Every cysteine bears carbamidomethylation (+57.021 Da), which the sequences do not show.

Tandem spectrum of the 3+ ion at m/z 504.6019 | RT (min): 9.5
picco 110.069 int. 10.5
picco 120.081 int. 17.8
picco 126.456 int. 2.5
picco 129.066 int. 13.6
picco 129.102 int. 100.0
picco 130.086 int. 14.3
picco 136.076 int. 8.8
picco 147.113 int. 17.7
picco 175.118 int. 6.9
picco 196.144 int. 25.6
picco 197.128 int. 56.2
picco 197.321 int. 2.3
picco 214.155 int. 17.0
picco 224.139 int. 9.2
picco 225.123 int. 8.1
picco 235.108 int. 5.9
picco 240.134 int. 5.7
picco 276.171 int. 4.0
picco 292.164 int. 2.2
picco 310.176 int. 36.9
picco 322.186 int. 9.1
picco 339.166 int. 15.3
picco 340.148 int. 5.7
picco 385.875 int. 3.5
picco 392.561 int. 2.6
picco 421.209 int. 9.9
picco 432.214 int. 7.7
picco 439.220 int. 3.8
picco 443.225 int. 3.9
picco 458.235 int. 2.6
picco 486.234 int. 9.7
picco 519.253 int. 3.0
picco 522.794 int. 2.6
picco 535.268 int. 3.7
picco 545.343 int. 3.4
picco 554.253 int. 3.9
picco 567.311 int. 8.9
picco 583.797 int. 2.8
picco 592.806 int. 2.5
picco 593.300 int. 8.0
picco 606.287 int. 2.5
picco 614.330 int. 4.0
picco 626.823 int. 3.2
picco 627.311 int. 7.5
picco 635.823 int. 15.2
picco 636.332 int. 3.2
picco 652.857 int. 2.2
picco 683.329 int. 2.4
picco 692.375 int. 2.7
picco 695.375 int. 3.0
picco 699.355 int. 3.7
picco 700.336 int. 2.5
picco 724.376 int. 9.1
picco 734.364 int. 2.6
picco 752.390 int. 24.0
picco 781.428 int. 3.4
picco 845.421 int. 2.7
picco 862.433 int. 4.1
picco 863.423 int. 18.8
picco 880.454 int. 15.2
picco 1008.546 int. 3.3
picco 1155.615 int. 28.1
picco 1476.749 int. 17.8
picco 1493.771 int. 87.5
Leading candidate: QIDFKQGQKEYK
Match confidence: 0.99
Modifications: none; Chemical formula: C68H106N18O21; Backbone bonds with an ion: 11 of 11; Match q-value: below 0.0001; From protein: Malate synthase (SMACR_05223, A0A8S8ZTF3); Location: 144-155; Taxon: Sordaria macrospora; Residues whose order the peaks leave open: none
Annotation: 147.113: y1+; 310.176: y2+; 439.220: y3+; 567.311: y4+; 695.375: y5+; 752.390: y6+; 880.454: y7+; 1008.546: y8+; 1155.615: y9+; 385.875: y9+++; 635.823: y10++; 692.375: y11++; 129.102: y1-H2O+; 130.086: y1-NH3+; 292.164: y2-H2O+; 421.209: y3-H2O+; 862.433: y7-H2O+; 863.423: y7-NH3+; 432.214: y7-NH3++; 626.823: y10-H2O++; 627.311: y10-NH3++; 224.139: b2-H2O+; 225.123: b2-NH3+; 339.166: b3-H2O+; 340.148: b3-NH3+; 486.234: b4-H2O+; 614.330: b5-H2O+; 592.806: b10-H2O++; 593.300: b10-NH3++; 214.155: a2+; 276.171: internal FK; 443.225: internal GQKE; 519.253: internal DFKQ; 120.081: Imm-F; 136.076: Imm-Y

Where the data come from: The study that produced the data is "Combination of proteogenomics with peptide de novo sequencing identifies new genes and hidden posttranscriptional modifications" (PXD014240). Taxonomy: Sordaria macrospora. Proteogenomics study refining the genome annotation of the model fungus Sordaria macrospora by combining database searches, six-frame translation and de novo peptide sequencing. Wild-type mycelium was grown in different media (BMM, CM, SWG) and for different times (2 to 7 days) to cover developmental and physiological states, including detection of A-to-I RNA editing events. Experimental condition: strain: R19027 (wild type); genotype: wild type; genome: PRJNA391581; material: mycelium; time: 7 days; medium: BMM liquid medium; method: trypsin digestion, pH 8. Proteins were cut into peptides with trypsin.